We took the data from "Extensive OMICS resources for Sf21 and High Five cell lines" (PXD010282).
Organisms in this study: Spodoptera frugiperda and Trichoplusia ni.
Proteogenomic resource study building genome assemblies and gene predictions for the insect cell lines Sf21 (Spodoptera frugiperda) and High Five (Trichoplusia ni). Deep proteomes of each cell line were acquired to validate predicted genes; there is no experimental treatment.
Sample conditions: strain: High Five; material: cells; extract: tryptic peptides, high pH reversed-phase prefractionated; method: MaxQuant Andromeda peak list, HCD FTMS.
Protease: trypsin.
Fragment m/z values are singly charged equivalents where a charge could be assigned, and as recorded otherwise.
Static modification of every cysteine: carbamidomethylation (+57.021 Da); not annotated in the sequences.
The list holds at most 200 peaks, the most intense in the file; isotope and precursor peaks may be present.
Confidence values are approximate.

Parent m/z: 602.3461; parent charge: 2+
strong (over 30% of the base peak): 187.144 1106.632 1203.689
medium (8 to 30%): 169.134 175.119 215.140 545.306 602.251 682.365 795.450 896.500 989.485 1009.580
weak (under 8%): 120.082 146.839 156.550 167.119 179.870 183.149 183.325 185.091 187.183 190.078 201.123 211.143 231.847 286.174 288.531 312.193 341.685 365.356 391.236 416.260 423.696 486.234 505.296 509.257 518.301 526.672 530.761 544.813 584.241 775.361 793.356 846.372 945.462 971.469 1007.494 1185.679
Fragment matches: 175.12 y1 +R, 416.26 y3 +LQ, 545.31 y4 +E, 682.37 y5 +H, 341.69 y5++, 795.45 y6 +L, 896.50 y7 +T, 1009.58 y8 +L, 505.30 y8++, 1106.63 y9 +P, 544.81 y9-H2O++, 391.24 b4-H2O, 167.12 a2, 1203.69 precursor, 183.15 PL-CO internal, 187.14 LT-CO internal, 211.14 PL internal, 215.14 LT internal, 312.19 PLT internal
Possible sequences: {"PPLTLHELQR": "confident"}
Modified residues: none | Formula: C54H90N16O15 | Monoisotopic mass: 1202.6772 Da | Precursor mass error: +0.4 ppm | Matched intensity: 75% | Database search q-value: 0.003 | Neutral mass: 1202.678 Da